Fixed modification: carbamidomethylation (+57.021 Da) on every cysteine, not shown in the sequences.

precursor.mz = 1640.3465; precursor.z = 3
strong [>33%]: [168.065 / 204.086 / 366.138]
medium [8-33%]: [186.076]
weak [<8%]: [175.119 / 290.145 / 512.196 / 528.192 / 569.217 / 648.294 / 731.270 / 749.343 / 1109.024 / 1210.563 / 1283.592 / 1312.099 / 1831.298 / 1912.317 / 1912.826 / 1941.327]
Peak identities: nothing assigned
Best hit: no confident match
Measured neutral mass: 4918.018 Da

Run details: The protease used was trypsin. Fragment ions were generated by HCD.